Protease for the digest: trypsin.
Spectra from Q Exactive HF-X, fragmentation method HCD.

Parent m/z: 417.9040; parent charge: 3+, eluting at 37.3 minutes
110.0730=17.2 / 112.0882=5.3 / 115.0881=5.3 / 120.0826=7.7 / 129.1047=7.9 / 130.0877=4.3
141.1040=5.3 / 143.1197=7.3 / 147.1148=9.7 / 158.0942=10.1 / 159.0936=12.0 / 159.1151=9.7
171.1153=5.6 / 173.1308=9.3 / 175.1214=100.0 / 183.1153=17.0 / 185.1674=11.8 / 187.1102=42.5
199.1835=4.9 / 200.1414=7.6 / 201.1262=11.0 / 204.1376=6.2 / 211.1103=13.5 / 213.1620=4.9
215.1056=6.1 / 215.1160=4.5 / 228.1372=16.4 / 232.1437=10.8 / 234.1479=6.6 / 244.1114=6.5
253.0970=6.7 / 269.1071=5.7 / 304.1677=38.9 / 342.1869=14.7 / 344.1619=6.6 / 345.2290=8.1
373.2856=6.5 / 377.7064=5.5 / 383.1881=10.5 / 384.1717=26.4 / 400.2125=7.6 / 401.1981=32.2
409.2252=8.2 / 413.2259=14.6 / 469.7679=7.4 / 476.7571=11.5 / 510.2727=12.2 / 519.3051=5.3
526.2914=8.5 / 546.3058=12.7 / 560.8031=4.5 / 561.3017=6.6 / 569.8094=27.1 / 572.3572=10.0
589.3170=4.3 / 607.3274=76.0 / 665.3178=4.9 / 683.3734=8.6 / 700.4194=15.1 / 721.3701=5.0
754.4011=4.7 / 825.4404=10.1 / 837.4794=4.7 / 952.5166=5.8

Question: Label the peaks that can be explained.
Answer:
y(1): 175.1214
y(2): 232.1437
y(3): 345.2290
y(5): 572.3572
y(6): 700.4194
y(7): 837.4794
y(8): 952.5166
y(8)²⁺: 476.7571
y(9)²⁺: 526.2914
y(10)²⁺: 569.8094
b(2): 201.1262
y(1)-NH3: 158.0942
y(2)-NH3: 215.1160
y(10)-H2O²⁺: 560.8031
y(10)-NH3²⁺: 561.3017
b(2)-H2O: 183.1153
a(2): 173.1308
imm. H: 110.0730
imm. R-NH3: 112.0882

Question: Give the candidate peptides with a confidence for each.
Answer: ISVDHQNLIGR (very strong, 99%)
Probable co-eluting peptide: LNPTSFR/2 at m/z 417.73, with b(2) 228.1372, y(3) 409.2252, y(4) 510.2727, y(5) 607.3274, y(6) 721.3701